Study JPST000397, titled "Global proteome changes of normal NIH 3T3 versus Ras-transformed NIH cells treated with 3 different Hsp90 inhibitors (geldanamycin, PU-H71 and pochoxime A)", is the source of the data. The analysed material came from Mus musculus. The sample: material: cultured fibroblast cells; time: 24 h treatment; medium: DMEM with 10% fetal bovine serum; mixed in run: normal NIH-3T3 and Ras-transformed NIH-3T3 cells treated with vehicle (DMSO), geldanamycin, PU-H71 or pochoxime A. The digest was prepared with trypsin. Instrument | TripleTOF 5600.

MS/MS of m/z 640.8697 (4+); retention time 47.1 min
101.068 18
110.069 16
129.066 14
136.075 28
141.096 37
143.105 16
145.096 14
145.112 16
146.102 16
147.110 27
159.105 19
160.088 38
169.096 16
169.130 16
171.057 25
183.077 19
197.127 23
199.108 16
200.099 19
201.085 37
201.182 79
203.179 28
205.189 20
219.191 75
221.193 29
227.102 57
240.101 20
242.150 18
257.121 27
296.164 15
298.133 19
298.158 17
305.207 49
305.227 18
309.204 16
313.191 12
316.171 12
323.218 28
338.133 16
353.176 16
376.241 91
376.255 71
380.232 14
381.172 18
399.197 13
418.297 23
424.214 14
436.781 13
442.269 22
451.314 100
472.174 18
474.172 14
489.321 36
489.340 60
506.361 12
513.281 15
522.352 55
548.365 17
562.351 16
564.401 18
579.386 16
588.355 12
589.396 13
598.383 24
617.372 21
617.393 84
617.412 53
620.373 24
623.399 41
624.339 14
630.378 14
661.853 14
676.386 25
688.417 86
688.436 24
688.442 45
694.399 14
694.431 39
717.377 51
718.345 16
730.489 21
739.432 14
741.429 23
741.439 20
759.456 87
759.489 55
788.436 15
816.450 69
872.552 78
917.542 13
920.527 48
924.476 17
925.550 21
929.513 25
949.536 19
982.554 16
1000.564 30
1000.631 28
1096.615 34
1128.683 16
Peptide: [+304.2054]-ALQAAIQQLAEAQPEATAK[+304.2054]
Posterior probability: 99%
Share of listed intensity explained: 25%; Bond coverage: 12 of 18; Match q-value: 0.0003; From protein: Stalled ribosome sensor GCN1 (Gcn1, E9PVA8); Protein's organism: Mus musculus; Neutral mass: 2559.450 Da
Ion assignments: y1+ at 451.314, y2+ at 522.352, y3+ at 623.399, y4+ at 694.431, y6+ at 920.527, b1+ at 376.255, b2+ at 489.340, b3+ at 617.393, b4+ at 688.436, b5+ at 759.456, b6+ at 872.552, b8+ at 1128.683, a3+ at 589.396